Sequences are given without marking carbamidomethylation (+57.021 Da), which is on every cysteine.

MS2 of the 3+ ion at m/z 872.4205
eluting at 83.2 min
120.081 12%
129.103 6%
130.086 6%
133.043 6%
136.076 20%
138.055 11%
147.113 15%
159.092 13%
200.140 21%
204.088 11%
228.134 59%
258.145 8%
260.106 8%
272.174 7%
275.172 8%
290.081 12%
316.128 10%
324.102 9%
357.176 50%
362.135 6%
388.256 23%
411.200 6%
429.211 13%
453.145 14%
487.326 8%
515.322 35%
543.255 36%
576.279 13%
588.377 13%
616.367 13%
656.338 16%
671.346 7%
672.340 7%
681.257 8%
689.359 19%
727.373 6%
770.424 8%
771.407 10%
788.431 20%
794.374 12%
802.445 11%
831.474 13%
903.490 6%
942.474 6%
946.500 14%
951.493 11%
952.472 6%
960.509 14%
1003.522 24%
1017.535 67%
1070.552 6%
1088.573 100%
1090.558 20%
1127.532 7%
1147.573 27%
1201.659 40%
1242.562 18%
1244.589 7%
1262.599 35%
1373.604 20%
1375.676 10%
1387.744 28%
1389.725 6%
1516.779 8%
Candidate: ATQQFLVYCEIDGSGN[Deamidated]GWTVLQK
Confidence: 99%
Monoisotopic mass: 2614.2374 Da; Intensity explained: 38%; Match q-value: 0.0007; Protein match: Fibrinogen gamma chain (Fgg, P02680); Residues: 200-222; Species: Rattus norvegicus; Stretches of unproven order: A1-Q4, C9-E10, G17-W18
Matched peaks: 120.081: imm(F); 129.103: y1-H2O; 130.086: y1-NH3; 133.043: imm(C(cam)); 136.076: imm(Y); 147.113: y1; 159.092: imm(W); 258.145: y2-NH3; 275.172: y2; 388.256: y3; 411.200: b4-H2O; 429.211: b4; 453.145: int YCE; 487.326: y4; 576.279: b5; 588.377: y5; 671.346: b6-H2O; 672.340: b6-NH3; 689.359: b6; 770.424: b7-H2O; 771.407: b7-NH3; 788.431: b7; 831.474: y7; 946.500: y8; 951.493: b8; 1003.522: y9; 1090.558: y10; 1147.573: y11; 1244.589: y12-H2O; 1262.599: y12; 1375.676: y13

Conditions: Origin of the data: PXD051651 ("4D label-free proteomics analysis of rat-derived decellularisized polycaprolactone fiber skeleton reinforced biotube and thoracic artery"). Sample: Rattus norvegicus. The sample: material: decellularized polycaprolactone fiber reinforced biotube. The peptides come from proteins digested with trypsin. Fragment spectra were generated by HCD and measured on Orbitrap Fusion.